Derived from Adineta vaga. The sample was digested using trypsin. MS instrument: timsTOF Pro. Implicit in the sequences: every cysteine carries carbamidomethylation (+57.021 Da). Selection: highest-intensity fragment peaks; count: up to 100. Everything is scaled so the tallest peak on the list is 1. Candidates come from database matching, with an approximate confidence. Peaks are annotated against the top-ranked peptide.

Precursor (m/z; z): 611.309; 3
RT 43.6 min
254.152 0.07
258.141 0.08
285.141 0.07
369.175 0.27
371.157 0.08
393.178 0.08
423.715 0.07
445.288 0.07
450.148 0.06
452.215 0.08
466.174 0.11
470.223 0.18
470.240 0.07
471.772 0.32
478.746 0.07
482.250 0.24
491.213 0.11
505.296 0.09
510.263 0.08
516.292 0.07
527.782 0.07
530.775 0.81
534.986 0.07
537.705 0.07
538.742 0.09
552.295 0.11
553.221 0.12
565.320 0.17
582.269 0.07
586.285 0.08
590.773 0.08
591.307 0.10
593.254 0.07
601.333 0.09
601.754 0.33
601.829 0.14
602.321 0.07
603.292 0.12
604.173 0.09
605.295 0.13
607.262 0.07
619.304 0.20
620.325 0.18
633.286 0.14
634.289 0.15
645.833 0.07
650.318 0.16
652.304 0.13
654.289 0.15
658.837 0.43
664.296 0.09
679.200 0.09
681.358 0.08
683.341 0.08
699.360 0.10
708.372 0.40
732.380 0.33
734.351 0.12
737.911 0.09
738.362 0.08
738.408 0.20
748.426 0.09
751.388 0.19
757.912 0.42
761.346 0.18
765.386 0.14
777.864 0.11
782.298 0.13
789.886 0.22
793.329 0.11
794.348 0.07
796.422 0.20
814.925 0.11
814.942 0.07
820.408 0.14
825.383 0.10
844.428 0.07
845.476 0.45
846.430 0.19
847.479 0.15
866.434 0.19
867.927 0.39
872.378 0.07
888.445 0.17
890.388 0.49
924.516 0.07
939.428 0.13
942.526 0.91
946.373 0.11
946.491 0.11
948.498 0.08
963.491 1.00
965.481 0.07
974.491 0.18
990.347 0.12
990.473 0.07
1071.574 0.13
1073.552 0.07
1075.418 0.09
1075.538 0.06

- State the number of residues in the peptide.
  A total of 17 residues.

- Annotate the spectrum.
  942.526 → y9
890.388 → b8
845.476 → y8
867.927 → y16^2+
732.380 → y13^2+
471.772 → y9^2+
369.175 → b4
789.886 → y14^2+
470.223 → b5
620.325 → y6
761.346 → b7
633.286 → b6
605.295 → precursor-H2O^3+
1071.574 → y10
734.351 → b14-H2O^2+
603.292 → y6-NH3
777.864 → b15-H2O^2+
591.307 → y11-H2O^2+
505.296 → y5
748.426 → y7
452.215 → b5-H2O
393.178 → internal TYQ
586.285 → internal PKDGTS
527.782 → y10-NH3^2+
254.152 → b3
602.321 → y6-H2O
872.378 → b8-H2O
924.516 → y9-H2O

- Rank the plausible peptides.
  PGVDTYQEPPKDGTSLK
Conf.: 0.99

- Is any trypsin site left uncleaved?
  Count: 1. Location: after K11.

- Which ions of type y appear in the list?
  y5, y6, y7, y8, y9, y10, y13, y14 and y16.

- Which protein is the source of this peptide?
  Aconitate hydratase, mitochondrial (EDS130_LOCUS23661, A0A813Y225, Adineta ricciae), residues 552 to 568; the same sequence is also encoded elsewhere (other genes: 1).